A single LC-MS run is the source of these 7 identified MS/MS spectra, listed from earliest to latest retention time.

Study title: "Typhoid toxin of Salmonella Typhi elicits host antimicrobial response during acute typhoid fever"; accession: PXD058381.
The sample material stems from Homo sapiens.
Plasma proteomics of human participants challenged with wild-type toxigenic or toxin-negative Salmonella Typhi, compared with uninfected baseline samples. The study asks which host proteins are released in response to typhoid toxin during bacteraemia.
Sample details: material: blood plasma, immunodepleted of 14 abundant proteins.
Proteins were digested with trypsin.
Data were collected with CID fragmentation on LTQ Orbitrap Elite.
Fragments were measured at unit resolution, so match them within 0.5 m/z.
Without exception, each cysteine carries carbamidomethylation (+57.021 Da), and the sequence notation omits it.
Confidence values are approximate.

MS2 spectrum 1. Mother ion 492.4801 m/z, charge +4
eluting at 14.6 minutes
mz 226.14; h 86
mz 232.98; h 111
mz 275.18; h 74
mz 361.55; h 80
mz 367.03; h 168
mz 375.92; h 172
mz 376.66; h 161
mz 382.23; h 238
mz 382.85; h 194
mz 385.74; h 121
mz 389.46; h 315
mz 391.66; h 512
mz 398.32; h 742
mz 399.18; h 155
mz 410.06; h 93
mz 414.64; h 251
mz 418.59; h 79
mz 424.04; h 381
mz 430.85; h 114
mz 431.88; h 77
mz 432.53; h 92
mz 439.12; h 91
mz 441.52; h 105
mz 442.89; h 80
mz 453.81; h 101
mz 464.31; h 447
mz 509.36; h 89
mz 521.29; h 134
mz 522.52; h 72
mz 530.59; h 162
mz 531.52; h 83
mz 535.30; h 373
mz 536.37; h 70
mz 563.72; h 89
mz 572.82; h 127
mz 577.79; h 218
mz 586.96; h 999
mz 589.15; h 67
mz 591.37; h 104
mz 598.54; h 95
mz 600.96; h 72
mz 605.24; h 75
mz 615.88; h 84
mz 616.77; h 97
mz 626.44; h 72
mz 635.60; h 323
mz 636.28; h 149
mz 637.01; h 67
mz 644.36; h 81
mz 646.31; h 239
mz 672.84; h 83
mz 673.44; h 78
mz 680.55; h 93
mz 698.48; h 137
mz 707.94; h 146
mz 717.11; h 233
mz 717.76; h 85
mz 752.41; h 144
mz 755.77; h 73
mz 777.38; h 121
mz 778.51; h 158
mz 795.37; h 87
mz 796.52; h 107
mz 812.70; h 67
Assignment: MATHQKDCSLPYATESK
How sure: confident, 99%
Lower-ranked matches: nothing close
Monoisotopic mass: 1965.8924 Da
Explained intensity: 45%
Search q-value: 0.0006
Organism: Homo sapiens
Measured neutral mass: 1965.891 Da
Labelled peaks:
mz 226.14; h 86; annotation n/a
mz 232.98; h 111; annotation n/a
mz 275.18; h 74; annotation n/a
mz 361.55; h 80; annotation n/a
mz 367.03; h 168; annotation n/a
mz 375.92; h 172; annotation n/a
mz 376.66; h 161; annotation n/a
mz 382.23; h 238; annotation n/a
mz 382.85; h 194; annotation n/a
mz 385.74; h 121; annotation n/a
mz 389.46; h 315; annotation n/a
mz 391.66; h 512; annotation b10+++
mz 398.32; h 742; annotation y7++
mz 399.18; h 155; annotation n/a
mz 410.06; h 93; annotation n/a
mz 414.64; h 251; annotation n/a
mz 418.59; h 79; annotation n/a
mz 424.04; h 381; annotation b11+++
mz 430.85; h 114; annotation n/a
mz 431.88; h 77; annotation n/a
mz 432.53; h 92; annotation n/a
mz 439.12; h 91; annotation n/a
mz 441.52; h 105; annotation n/a
mz 442.89; h 80; annotation n/a
mz 453.81; h 101; annotation n/a
mz 464.31; h 447; annotation y4
mz 509.36; h 89; annotation n/a
mz 521.29; h 134; annotation n/a
mz 522.52; h 72; annotation n/a
mz 530.59; h 162; annotation b9++
mz 531.52; h 83; annotation n/a
mz 535.30; h 373; annotation y5
mz 536.37; h 70; annotation y5 isotope
mz 563.72; h 89; annotation n/a
mz 572.82; h 127; annotation n/a
mz 577.79; h 218; annotation n/a
mz 586.96; h 999; annotation b10++
mz 589.15; h 67; annotation y15+++
mz 591.37; h 104; annotation n/a
mz 598.54; h 95; annotation n/a
mz 600.96; h 72; annotation n/a
mz 605.24; h 75; annotation n/a
mz 615.88; h 84; annotation n/a
mz 616.77; h 97; annotation n/a
mz 626.44; h 72; annotation b11-H2O++
mz 635.60; h 323; annotation b11++
mz 636.28; h 149; annotation n/a
mz 637.01; h 67; annotation n/a
mz 644.36; h 81; annotation n/a
mz 646.31; h 239; annotation n/a
mz 672.84; h 83; annotation n/a
mz 673.44; h 78; annotation n/a
mz 680.55; h 93; annotation n/a
mz 698.48; h 137; annotation y6
mz 707.94; h 146; annotation n/a
mz 717.11; h 233; annotation b12++
mz 717.76; h 85; annotation n/a
mz 752.41; h 144; annotation b13++
mz 755.77; h 73; annotation n/a
mz 777.38; h 121; annotation n/a
mz 778.51; h 158; annotation n/a
mz 795.37; h 87; annotation y7
mz 796.52; h 107; annotation n/a
mz 812.70; h 67; annotation n/a

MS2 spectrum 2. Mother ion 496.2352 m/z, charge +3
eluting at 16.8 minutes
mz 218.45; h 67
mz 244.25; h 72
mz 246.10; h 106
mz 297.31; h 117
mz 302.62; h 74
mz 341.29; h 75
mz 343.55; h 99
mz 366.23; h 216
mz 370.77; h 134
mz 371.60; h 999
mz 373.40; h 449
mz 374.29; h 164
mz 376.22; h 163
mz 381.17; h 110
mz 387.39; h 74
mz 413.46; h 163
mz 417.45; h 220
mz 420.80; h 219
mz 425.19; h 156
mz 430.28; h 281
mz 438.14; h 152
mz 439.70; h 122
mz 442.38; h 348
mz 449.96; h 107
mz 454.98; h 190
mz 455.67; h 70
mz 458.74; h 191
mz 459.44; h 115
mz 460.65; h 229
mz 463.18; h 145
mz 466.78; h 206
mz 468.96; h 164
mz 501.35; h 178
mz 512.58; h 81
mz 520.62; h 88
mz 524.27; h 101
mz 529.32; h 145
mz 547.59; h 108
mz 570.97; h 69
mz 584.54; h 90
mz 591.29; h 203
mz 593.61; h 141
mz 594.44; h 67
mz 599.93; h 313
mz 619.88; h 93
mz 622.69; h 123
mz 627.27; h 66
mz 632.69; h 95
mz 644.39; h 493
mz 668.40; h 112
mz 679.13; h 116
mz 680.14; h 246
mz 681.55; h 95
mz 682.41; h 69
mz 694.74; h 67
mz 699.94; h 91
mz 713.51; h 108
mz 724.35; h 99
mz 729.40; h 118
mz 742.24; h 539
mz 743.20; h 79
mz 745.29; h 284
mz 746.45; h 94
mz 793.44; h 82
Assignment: LRYHGDPM(+15.99)PCPK
How sure: fairly confident, 90%
Lower-ranked matches: nothing close
Monoisotopic mass: 1485.6857 Da
Explained intensity: 27%
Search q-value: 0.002
Organism: Homo sapiens
Measured neutral mass: 1485.684 Da
Labelled peaks:
mz 218.45; h 67; annotation n/a
mz 244.25; h 72; annotation y2
mz 246.10; h 106; annotation n/a
mz 297.31; h 117; annotation n/a
mz 302.62; h 74; annotation n/a
mz 341.29; h 75; annotation n/a
mz 343.55; h 99; annotation n/a
mz 366.23; h 216; annotation n/a
mz 370.77; h 134; annotation n/a
mz 371.60; h 999; annotation b6++
mz 373.40; h 449; annotation y6++
mz 374.29; h 164; annotation n/a
mz 376.22; h 163; annotation n/a
mz 381.17; h 110; annotation n/a
mz 387.39; h 74; annotation n/a
mz 413.46; h 163; annotation n/a
mz 417.45; h 220; annotation n/a
mz 420.80; h 219; annotation n/a
mz 425.19; h 156; annotation n/a
mz 430.28; h 281; annotation n/a
mz 438.14; h 152; annotation n/a
mz 439.70; h 122; annotation n/a
mz 442.38; h 348; annotation n/a
mz 449.96; h 107; annotation n/a
mz 454.98; h 190; annotation n/a
mz 455.67; h 70; annotation n/a
mz 458.74; h 191; annotation n/a
mz 459.44; h 115; annotation y8++
mz 460.65; h 229; annotation n/a
mz 463.18; h 145; annotation n/a
mz 466.78; h 206; annotation n/a
mz 468.96; h 164; annotation n/a
mz 501.35; h 178; annotation y4
mz 512.58; h 81; annotation n/a
mz 520.62; h 88; annotation n/a
mz 524.27; h 101; annotation n/a
mz 529.32; h 145; annotation n/a
mz 547.59; h 108; annotation n/a
mz 570.97; h 69; annotation n/a
mz 584.54; h 90; annotation n/a
mz 591.29; h 203; annotation n/a
mz 593.61; h 141; annotation n/a
mz 594.44; h 67; annotation n/a
mz 599.93; h 313; annotation n/a
mz 619.88; h 93; annotation n/a
mz 622.69; h 123; annotation n/a
mz 627.27; h 66; annotation b5
mz 632.69; h 95; annotation n/a
mz 644.39; h 493; annotation n/a
mz 668.40; h 112; annotation n/a
mz 679.13; h 116; annotation n/a
mz 680.14; h 246; annotation n/a
mz 681.55; h 95; annotation n/a
mz 682.41; h 69; annotation n/a
mz 694.74; h 67; annotation n/a
mz 699.94; h 91; annotation n/a
mz 713.51; h 108; annotation n/a
mz 724.35; h 99; annotation n/a
mz 729.40; h 118; annotation n/a
mz 742.24; h 539; annotation b6
mz 743.20; h 79; annotation b6 isotope
mz 745.29; h 284; annotation y6
mz 746.45; h 94; annotation y6 isotope
mz 793.44; h 82; annotation n/a

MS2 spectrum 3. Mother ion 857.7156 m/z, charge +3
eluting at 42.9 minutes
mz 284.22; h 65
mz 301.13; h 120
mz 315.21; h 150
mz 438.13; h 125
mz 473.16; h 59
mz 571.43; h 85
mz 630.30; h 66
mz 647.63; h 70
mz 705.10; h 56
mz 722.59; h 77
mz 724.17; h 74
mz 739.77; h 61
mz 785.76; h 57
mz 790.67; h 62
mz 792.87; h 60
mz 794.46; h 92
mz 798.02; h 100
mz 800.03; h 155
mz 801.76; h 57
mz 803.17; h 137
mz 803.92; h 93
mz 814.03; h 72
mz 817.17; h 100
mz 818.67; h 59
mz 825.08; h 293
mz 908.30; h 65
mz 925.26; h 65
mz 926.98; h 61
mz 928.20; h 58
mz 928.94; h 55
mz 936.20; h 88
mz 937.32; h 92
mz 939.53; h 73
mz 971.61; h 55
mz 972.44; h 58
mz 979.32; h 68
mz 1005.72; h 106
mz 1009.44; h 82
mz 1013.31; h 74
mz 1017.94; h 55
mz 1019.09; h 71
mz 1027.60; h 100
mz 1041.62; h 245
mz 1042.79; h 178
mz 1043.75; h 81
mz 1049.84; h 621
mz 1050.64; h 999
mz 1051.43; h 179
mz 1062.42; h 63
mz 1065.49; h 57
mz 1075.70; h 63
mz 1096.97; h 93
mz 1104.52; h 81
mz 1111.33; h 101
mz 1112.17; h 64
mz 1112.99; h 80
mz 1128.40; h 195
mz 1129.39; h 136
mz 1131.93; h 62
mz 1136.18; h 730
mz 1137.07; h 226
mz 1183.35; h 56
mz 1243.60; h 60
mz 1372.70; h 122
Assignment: YHGDPM(+15.99)PCPKEDTPNSVWEPAK
How sure: fairly confident, 90%
Lower-ranked matches: nothing close
Monoisotopic mass: 2570.1206 Da
Explained intensity: 32%
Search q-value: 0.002
Organism: Homo sapiens
Measured neutral mass: 2570.125 Da
Labelled peaks:
mz 284.22; h 65; annotation n/a
mz 301.13; h 120; annotation b2
mz 315.21; h 150; annotation y3
mz 438.13; h 125; annotation n/a
mz 473.16; h 59; annotation b4
mz 571.43; h 85; annotation n/a
mz 630.30; h 66; annotation y5
mz 647.63; h 70; annotation n/a
mz 705.10; h 56; annotation n/a
mz 722.59; h 77; annotation b12++
mz 724.17; h 74; annotation n/a
mz 739.77; h 61; annotation n/a
mz 785.76; h 57; annotation n/a
mz 790.67; h 62; annotation n/a
mz 792.87; h 60; annotation n/a
mz 794.46; h 92; annotation n/a
mz 798.02; h 100; annotation n/a
mz 800.03; h 155; annotation n/a
mz 801.76; h 57; annotation n/a
mz 803.17; h 137; annotation n/a
mz 803.92; h 93; annotation n/a
mz 814.03; h 72; annotation n/a
mz 817.17; h 100; annotation n/a
mz 818.67; h 59; annotation n/a
mz 825.08; h 293; annotation n/a
mz 908.30; h 65; annotation n/a
mz 925.26; h 65; annotation n/a
mz 926.98; h 61; annotation n/a
mz 928.20; h 58; annotation n/a
mz 928.94; h 55; annotation n/a
mz 936.20; h 88; annotation n/a
mz 937.32; h 92; annotation n/a
mz 939.53; h 73; annotation n/a
mz 971.61; h 55; annotation b17++
mz 972.44; h 58; annotation n/a
mz 979.32; h 68; annotation n/a
mz 1005.72; h 106; annotation n/a
mz 1009.44; h 82; annotation y9-H2O
mz 1013.31; h 74; annotation n/a
mz 1017.94; h 55; annotation n/a
mz 1019.09; h 71; annotation n/a
mz 1027.60; h 100; annotation y9
mz 1041.62; h 245; annotation n/a
mz 1042.79; h 178; annotation n/a
mz 1043.75; h 81; annotation n/a
mz 1049.84; h 621; annotation y18++
mz 1050.64; h 999; annotation n/a
mz 1051.43; h 179; annotation n/a
mz 1062.42; h 63; annotation n/a
mz 1065.49; h 57; annotation n/a
mz 1075.70; h 63; annotation n/a
mz 1096.97; h 93; annotation n/a
mz 1104.52; h 81; annotation n/a
mz 1111.33; h 101; annotation n/a
mz 1112.17; h 64; annotation n/a
mz 1112.99; h 80; annotation n/a
mz 1128.40; h 195; annotation y10
mz 1129.39; h 136; annotation y10 isotope
mz 1131.93; h 62; annotation n/a
mz 1136.18; h 730; annotation y20++
mz 1137.07; h 226; annotation n/a
mz 1183.35; h 56; annotation n/a
mz 1243.60; h 60; annotation y11
mz 1372.70; h 122; annotation y12

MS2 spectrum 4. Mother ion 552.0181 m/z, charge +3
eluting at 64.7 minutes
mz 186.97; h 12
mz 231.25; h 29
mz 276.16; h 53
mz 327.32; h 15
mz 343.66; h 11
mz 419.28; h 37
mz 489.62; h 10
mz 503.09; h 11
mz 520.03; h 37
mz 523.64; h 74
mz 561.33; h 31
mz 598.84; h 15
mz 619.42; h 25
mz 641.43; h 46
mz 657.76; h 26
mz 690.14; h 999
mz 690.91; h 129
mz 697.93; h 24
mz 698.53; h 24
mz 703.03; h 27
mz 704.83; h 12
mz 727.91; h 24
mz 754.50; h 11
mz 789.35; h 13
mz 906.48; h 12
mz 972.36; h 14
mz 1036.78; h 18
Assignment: FKPIRTGISPLALIK
How sure: fairly confident, 90%
Lower-ranked matches: nothing close
Monoisotopic mass: 1653.0341 Da
Explained intensity: 62%
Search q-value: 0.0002
Organism: Homo sapiens
Measured neutral mass: 1653.032 Da
Labelled peaks:
mz 186.97; h 12; annotation n/a
mz 231.25; h 29; annotation n/a
mz 276.16; h 53; annotation b2
mz 327.32; h 15; annotation n/a
mz 343.66; h 11; annotation n/a
mz 419.28; h 37; annotation n/a
mz 489.62; h 10; annotation n/a
mz 503.09; h 11; annotation n/a
mz 520.03; h 37; annotation n/a
mz 523.64; h 74; annotation n/a
mz 561.33; h 31; annotation n/a
mz 598.84; h 15; annotation n/a
mz 619.42; h 25; annotation n/a
mz 641.43; h 46; annotation n/a
mz 657.76; h 26; annotation n/a
mz 690.14; h 999; annotation y13++
mz 690.91; h 129; annotation n/a
mz 697.93; h 24; annotation b13++
mz 698.53; h 24; annotation n/a
mz 703.03; h 27; annotation n/a
mz 704.83; h 12; annotation n/a
mz 727.91; h 24; annotation n/a
mz 754.50; h 11; annotation n/a
mz 789.35; h 13; annotation n/a
mz 906.48; h 12; annotation n/a
mz 972.36; h 14; annotation n/a
mz 1036.78; h 18; annotation n/a

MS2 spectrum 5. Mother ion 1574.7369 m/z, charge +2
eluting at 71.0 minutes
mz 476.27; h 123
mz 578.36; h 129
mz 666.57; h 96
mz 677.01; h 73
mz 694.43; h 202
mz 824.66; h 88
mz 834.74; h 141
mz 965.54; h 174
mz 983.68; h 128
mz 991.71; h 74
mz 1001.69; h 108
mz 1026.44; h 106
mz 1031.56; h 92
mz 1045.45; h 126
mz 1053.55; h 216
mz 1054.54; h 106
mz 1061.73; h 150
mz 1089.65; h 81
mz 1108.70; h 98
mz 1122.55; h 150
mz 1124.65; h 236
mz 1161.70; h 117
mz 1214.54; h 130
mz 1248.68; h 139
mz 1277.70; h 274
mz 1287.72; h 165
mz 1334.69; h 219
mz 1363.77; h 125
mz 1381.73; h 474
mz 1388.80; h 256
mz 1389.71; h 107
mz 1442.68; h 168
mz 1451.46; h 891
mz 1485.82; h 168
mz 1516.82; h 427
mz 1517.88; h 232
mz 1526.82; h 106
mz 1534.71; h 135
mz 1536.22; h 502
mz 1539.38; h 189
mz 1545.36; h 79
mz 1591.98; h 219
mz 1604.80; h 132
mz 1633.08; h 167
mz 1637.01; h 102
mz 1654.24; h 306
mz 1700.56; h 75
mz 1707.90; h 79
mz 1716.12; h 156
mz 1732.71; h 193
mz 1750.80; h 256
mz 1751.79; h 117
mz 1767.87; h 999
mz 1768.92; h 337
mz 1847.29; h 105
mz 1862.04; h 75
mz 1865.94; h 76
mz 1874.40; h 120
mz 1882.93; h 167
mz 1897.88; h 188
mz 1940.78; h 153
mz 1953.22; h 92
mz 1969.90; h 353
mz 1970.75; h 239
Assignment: CSPHLVLSALTSDNHGATYAFSGTHYWR
How sure: fairly confident, 90%
Lower-ranked matches: nothing close
Monoisotopic mass: 3147.4621 Da
Explained intensity: 54%
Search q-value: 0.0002
Organism: Homo sapiens
Measured neutral mass: 3147.459 Da
Labelled peaks:
mz 476.27; h 123; annotation n/a
mz 578.36; h 129; annotation b5-NH3
mz 666.57; h 96; annotation n/a
mz 677.01; h 73; annotation n/a
mz 694.43; h 202; annotation b6
mz 824.66; h 88; annotation n/a
mz 834.74; h 141; annotation n/a
mz 965.54; h 174; annotation b9
mz 983.68; h 128; annotation n/a
mz 991.71; h 74; annotation n/a
mz 1001.69; h 108; annotation n/a
mz 1026.44; h 106; annotation n/a
mz 1031.56; h 92; annotation n/a
mz 1045.45; h 126; annotation n/a
mz 1053.55; h 216; annotation y8
mz 1054.54; h 106; annotation y8 isotope
mz 1061.73; h 150; annotation n/a
mz 1089.65; h 81; annotation n/a
mz 1108.70; h 98; annotation n/a
mz 1122.55; h 150; annotation n/a
mz 1124.65; h 236; annotation y9
mz 1161.70; h 117; annotation b11-H2O
mz 1214.54; h 130; annotation n/a
mz 1248.68; h 139; annotation b12-H2O
mz 1277.70; h 274; annotation y23++
mz 1287.72; h 165; annotation y10
mz 1334.69; h 219; annotation n/a
mz 1363.77; h 125; annotation b13-H2O
mz 1381.73; h 474; annotation b13
mz 1388.80; h 256; annotation y11
mz 1389.71; h 107; annotation y11 isotope
mz 1442.68; h 168; annotation n/a
mz 1451.46; h 891; annotation y26++
mz 1485.82; h 168; annotation y27-H2O++
mz 1516.82; h 427; annotation y13
mz 1517.88; h 232; annotation y13 isotope
mz 1526.82; h 106; annotation n/a
mz 1534.71; h 135; annotation n/a
mz 1536.22; h 502; annotation n/a
mz 1539.38; h 189; annotation n/a
mz 1545.36; h 79; annotation n/a
mz 1591.98; h 219; annotation n/a
mz 1604.80; h 132; annotation n/a
mz 1633.08; h 167; annotation n/a
mz 1637.01; h 102; annotation n/a
mz 1654.24; h 306; annotation n/a
mz 1700.56; h 75; annotation n/a
mz 1707.90; h 79; annotation n/a
mz 1716.12; h 156; annotation n/a
mz 1732.71; h 193; annotation n/a
mz 1750.80; h 256; annotation n/a
mz 1751.79; h 117; annotation n/a
mz 1767.87; h 999; annotation y15
mz 1768.92; h 337; annotation y15 isotope
mz 1847.29; h 105; annotation n/a
mz 1862.04; h 75; annotation b18
mz 1865.94; h 76; annotation y16-NH3
mz 1874.40; h 120; annotation n/a
mz 1882.93; h 167; annotation y16
mz 1897.88; h 188; annotation n/a
mz 1940.78; h 153; annotation n/a
mz 1953.22; h 92; annotation n/a
mz 1969.90; h 353; annotation y17
mz 1970.75; h 239; annotation y17 isotope

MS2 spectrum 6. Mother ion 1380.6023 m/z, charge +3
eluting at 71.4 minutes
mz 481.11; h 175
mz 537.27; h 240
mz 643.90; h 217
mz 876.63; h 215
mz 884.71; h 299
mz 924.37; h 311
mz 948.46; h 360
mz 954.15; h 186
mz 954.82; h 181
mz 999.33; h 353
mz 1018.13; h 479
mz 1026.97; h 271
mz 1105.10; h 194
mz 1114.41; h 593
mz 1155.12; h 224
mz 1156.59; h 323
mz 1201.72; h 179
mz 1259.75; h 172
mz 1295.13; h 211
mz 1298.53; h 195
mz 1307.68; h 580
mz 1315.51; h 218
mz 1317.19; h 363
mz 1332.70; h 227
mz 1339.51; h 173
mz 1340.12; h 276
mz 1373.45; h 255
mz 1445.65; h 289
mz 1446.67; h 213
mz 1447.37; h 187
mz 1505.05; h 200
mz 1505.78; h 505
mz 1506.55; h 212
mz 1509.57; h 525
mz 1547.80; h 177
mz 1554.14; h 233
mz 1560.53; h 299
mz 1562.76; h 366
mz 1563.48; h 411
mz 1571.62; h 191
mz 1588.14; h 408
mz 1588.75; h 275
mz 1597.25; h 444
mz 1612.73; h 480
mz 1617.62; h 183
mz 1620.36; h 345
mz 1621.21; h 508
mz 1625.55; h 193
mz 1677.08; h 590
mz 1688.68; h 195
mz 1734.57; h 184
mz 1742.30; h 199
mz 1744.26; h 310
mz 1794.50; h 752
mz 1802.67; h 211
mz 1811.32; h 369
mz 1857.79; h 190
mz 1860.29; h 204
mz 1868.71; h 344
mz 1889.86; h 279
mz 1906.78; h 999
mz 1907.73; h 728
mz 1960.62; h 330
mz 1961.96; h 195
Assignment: QLYDHMIDDSMICAGNLQKPGQDTCQGDSGGPLTCEK
How sure: fairly confident, 90%
Lower-ranked matches: nothing close
Monoisotopic mass: 4138.7799 Da
Explained intensity: 38%
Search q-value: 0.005
Organism: Homo sapiens
Measured neutral mass: 4138.785 Da
Labelled peaks:
mz 481.11; h 175; annotation n/a
mz 537.27; h 240; annotation y4
mz 643.90; h 217; annotation n/a
mz 876.63; h 215; annotation n/a
mz 884.71; h 299; annotation n/a
mz 924.37; h 311; annotation n/a
mz 948.46; h 360; annotation y9
mz 954.15; h 186; annotation y18++
mz 954.82; h 181; annotation n/a
mz 999.33; h 353; annotation n/a
mz 1018.13; h 479; annotation y19++
mz 1026.97; h 271; annotation n/a
mz 1105.10; h 194; annotation n/a
mz 1114.41; h 593; annotation b9-NH3
mz 1155.12; h 224; annotation n/a
mz 1156.59; h 323; annotation n/a
mz 1201.72; h 179; annotation n/a
mz 1259.75; h 172; annotation y24++
mz 1295.13; h 211; annotation n/a
mz 1298.53; h 195; annotation n/a
mz 1307.68; h 580; annotation n/a
mz 1315.51; h 218; annotation n/a
mz 1317.19; h 363; annotation n/a
mz 1332.70; h 227; annotation n/a
mz 1339.51; h 173; annotation y25++
mz 1340.12; h 276; annotation n/a
mz 1373.45; h 255; annotation n/a
mz 1445.65; h 289; annotation b12-NH3
mz 1446.67; h 213; annotation n/a
mz 1447.37; h 187; annotation n/a
mz 1505.05; h 200; annotation y28++
mz 1505.78; h 505; annotation n/a
mz 1506.55; h 212; annotation n/a
mz 1509.57; h 525; annotation y14
mz 1547.80; h 177; annotation n/a
mz 1554.14; h 233; annotation n/a
mz 1560.53; h 299; annotation n/a
mz 1562.76; h 366; annotation y29++
mz 1563.48; h 411; annotation n/a
mz 1571.62; h 191; annotation n/a
mz 1588.14; h 408; annotation n/a
mz 1588.75; h 275; annotation n/a
mz 1597.25; h 444; annotation n/a
mz 1612.73; h 480; annotation n/a
mz 1617.62; h 183; annotation n/a
mz 1620.36; h 345; annotation y30++
mz 1621.21; h 508; annotation n/a
mz 1625.55; h 193; annotation n/a
mz 1677.08; h 590; annotation y31++
mz 1688.68; h 195; annotation b31-NH3++ or b31-H2O++
mz 1734.57; h 184; annotation y16-H2O
mz 1742.30; h 199; annotation y32++
mz 1744.26; h 310; annotation n/a
mz 1794.50; h 752; annotation n/a
mz 1802.67; h 211; annotation b33++
mz 1811.32; h 369; annotation n/a
mz 1857.79; h 190; annotation n/a
mz 1860.29; h 204; annotation n/a
mz 1868.71; h 344; annotation y34++
mz 1889.86; h 279; annotation y18-NH3
mz 1906.78; h 999; annotation y18
mz 1907.73; h 728; annotation y18 isotope
mz 1960.62; h 330; annotation n/a
mz 1961.96; h 195; annotation n/a

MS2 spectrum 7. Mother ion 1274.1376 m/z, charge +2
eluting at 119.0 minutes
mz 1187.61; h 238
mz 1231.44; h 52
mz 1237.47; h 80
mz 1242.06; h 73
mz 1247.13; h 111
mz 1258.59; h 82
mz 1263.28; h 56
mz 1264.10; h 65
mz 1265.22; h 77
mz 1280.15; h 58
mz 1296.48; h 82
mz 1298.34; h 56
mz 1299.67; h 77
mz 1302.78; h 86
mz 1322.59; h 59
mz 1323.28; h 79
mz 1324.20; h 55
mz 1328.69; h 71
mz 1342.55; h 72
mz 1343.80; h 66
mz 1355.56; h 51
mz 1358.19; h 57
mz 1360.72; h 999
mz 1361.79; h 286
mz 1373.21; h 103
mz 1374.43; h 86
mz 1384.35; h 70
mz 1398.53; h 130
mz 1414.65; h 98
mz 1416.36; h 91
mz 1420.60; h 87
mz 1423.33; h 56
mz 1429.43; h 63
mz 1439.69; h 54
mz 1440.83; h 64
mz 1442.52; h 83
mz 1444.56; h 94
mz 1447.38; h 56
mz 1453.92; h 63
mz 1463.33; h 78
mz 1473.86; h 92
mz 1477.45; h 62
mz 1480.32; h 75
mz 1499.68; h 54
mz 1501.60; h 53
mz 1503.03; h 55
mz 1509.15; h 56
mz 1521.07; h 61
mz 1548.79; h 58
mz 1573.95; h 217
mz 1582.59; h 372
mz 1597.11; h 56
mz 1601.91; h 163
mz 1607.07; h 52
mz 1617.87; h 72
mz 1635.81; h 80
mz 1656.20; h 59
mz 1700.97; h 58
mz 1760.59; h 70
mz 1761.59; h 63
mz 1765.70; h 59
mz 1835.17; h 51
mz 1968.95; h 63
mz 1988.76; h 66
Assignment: (-17.03)-QSMTLSSEVQIPDFDVDLGTILR
How sure: fairly confident, 90%
Lower-ranked matches: nothing close
Monoisotopic mass: 2546.2574 Da
Explained intensity: 29%
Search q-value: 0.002
Organism: Homo sapiens
Measured neutral mass: 2546.261 Da
Labelled peaks:
mz 1187.61; h 238; annotation b11
mz 1231.44; h 52; annotation n/a
mz 1237.47; h 80; annotation n/a
mz 1242.06; h 73; annotation n/a
mz 1247.13; h 111; annotation n/a
mz 1258.59; h 82; annotation n/a
mz 1263.28; h 56; annotation n/a
mz 1264.10; h 65; annotation n/a
mz 1265.22; h 77; annotation n/a
mz 1280.15; h 58; annotation n/a
mz 1296.48; h 82; annotation n/a
mz 1298.34; h 56; annotation n/a
mz 1299.67; h 77; annotation n/a
mz 1302.78; h 86; annotation n/a
mz 1322.59; h 59; annotation n/a
mz 1323.28; h 79; annotation n/a
mz 1324.20; h 55; annotation n/a
mz 1328.69; h 71; annotation n/a
mz 1342.55; h 72; annotation n/a
mz 1343.80; h 66; annotation n/a
mz 1355.56; h 51; annotation n/a
mz 1358.19; h 57; annotation n/a
mz 1360.72; h 999; annotation y12
mz 1361.79; h 286; annotation y12 isotope
mz 1373.21; h 103; annotation n/a
mz 1374.43; h 86; annotation n/a
mz 1384.35; h 70; annotation n/a
mz 1398.53; h 130; annotation n/a
mz 1414.65; h 98; annotation n/a
mz 1416.36; h 91; annotation n/a
mz 1420.60; h 87; annotation n/a
mz 1423.33; h 56; annotation n/a
mz 1429.43; h 63; annotation n/a
mz 1439.69; h 54; annotation n/a
mz 1440.83; h 64; annotation n/a
mz 1442.52; h 83; annotation n/a
mz 1444.56; h 94; annotation n/a
mz 1447.38; h 56; annotation n/a
mz 1453.92; h 63; annotation n/a
mz 1463.33; h 78; annotation n/a
mz 1473.86; h 92; annotation y13
mz 1477.45; h 62; annotation n/a
mz 1480.32; h 75; annotation n/a
mz 1499.68; h 54; annotation n/a
mz 1501.60; h 53; annotation n/a
mz 1503.03; h 55; annotation n/a
mz 1509.15; h 56; annotation n/a
mz 1521.07; h 61; annotation n/a
mz 1548.79; h 58; annotation n/a
mz 1573.95; h 217; annotation n/a
mz 1582.59; h 372; annotation n/a
mz 1597.11; h 56; annotation n/a
mz 1601.91; h 163; annotation y14
mz 1607.07; h 52; annotation n/a
mz 1617.87; h 72; annotation n/a
mz 1635.81; h 80; annotation n/a
mz 1656.20; h 59; annotation n/a
mz 1700.97; h 58; annotation y15
mz 1760.59; h 70; annotation n/a
mz 1761.59; h 63; annotation n/a
mz 1765.70; h 59; annotation n/a
mz 1835.17; h 51; annotation n/a
mz 1968.95; h 63; annotation n/a
mz 1988.76; h 66; annotation n/a